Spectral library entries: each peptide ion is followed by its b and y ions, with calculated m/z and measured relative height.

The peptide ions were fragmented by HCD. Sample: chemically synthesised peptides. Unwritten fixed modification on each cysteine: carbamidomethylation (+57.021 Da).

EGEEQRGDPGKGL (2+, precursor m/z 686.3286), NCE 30
189.123/22 y2 | 317.218/90 y3 | 374.240/22 y4 | 471.293/798 y5 | 528.223/11 b10++
592.271/56 b11++ | 620.781/112 b12++ | 621.807/34 y12++ | 643.341/11 y7 | 729.316/11 b6
786.338/11 b7 | 901.365/1000 b8 | 927.501/22 y9 | 998.417/22 b9 | 1055.439/124 b10

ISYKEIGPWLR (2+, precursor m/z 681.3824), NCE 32
175.119/130 y1 | 201.123/130 b2 | 288.203/50 y2 | 499.793/380 y8++ | 571.335/220 y4
581.324/190 y9++ | 621.324/300 b5 | 624.840/250 y10++ | 628.357/740 y5 | 734.408/80 b6
741.441/660 y6 | 870.483/1000 y7 | 998.578/390 y8 | 1161.641/120 y9 | 1248.674/70 y10

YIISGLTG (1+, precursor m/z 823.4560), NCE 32
177.087/220 y2 | 277.155/1000 b2 | 290.171/40 y3 | 390.239/180 b3 | 434.225/80 y5
477.271/80 b4 | 534.292/500 b5 | 547.309/70 y6 | 647.376/90 b6

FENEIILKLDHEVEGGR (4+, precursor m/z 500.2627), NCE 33
175.119/140 y1 | 232.140/20 y2 | 277.118/270 b2 | 289.162/500 y3 | 380.532/10 y10+++
391.161/70 b3 | 392.191/260 y7++ | 418.204/580 y4 | 449.704/160 y8++ | 451.578/10 b11+++
455.921/60 y12+++ | 493.616/50 y13+++ | 494.279/110 b8++ | 494.593/20 b12+++ | 506.246/330 y9++
517.273/770 y5 | 520.204/160 b4 | 536.630/30 y14+++ | 570.294/860 y10++ | 574.644/90 y15+++
617.658/40 y16+++ | 626.836/1000 y11++ | 633.288/70 b5 | 646.315/530 y6 | 676.864/20 b11++
683.378/790 y12++ | 739.920/380 y13++ | 746.372/20 b6 | 783.374/420 y7 | 804.441/150 y14++
861.463/20 y15++ | 898.401/420 y8 | 1011.485/380 y9 | 1139.580/100 y10 | 1252.664/40 y11

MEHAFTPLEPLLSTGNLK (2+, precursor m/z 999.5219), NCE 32
147.113/40 y1 | 260.197/50 y2 | 374.240/30 y3 | 398.149/790 b3 | 431.261/100 y4
469.186/590 b4 | 532.309/130 y5 | 577.271/30 b10++ | 616.255/380 b5 | 619.341/310 y6
633.813/10 b11++ | 690.355/20 b12++ | 717.302/350 b6 | 732.425/150 y7 | 845.509/20 y8
869.480/130 y16++ | 927.439/40 b8 | 934.002/20 y17++ | 942.562/600 y9 | 1056.482/140 b9
1071.604/110 y10 | 1184.688/50 y11 | 1266.619/40 b11 | 1281.741/1000 y12 | 1379.703/30 b12
1382.789/350 y13 | 1529.857/330 y14 | 1600.895/170 y15 | 1738.847/10 b16

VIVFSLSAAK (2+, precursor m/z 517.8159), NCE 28
213.160/520 b2 | 289.187/20 y3 | 312.228/90 b3 | 376.219/40 y4 | 411.740/30 y8++
489.303/30 y5 | 576.335/200 y6 | 723.404/450 y7 | 822.472/1000 y8 | 935.556/60 y9

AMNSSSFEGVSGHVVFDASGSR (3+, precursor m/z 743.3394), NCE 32
175.119/120 y1 | 203.085/650 b2 | 262.151/30 y2 | 317.128/170 b3 | 319.172/60 y3
404.160/90 b4 | 406.204/130 y4 | 477.242/820 y5 | 491.192/30 b5 | 537.770/140 y10++
566.281/60 y11++ | 592.269/310 y6 | 609.797/300 y12++ | 659.331/120 y13++ | 687.842/510 y14++
739.337/730 y7 | 752.363/430 y15++ | 825.897/370 y16++ | 838.405/1000 y8 | 869.413/500 y17++
912.929/410 y18++ | 937.474/590 y9 | 956.445/330 y19++ | 1013.467/290 y20++ | 1027.450/20 b21++
1074.533/260 y10 | 1131.554/400 y11 | 1218.586/790 y12 | 1317.655/90 y13 | 1374.676/260 y14
1503.719/100 y15 | 1650.787/40 y16

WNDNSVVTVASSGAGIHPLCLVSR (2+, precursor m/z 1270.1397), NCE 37
175.119/160 y1 | 262.151/100 y2 | 301.130/60 b2 | 416.156/160 b3 | 474.303/90 y4
530.199/80 b4 | 617.231/90 b5 | 634.334/130 y5 | 716.300/70 b6 | 747.418/80 y6
844.471/1000 y7 | 981.530/450 y8 | 1094.614/70 y9 | 1151.635/150 y10 | 1222.672/130 y11
1279.694/270 y12 | 1366.726/210 y13 | 1453.758/280 y14 | 1524.795/670 y15 | 1623.864/230 y16
1724.911/380 y17 | 1823.980/240 y18 | 1923.048/60 y19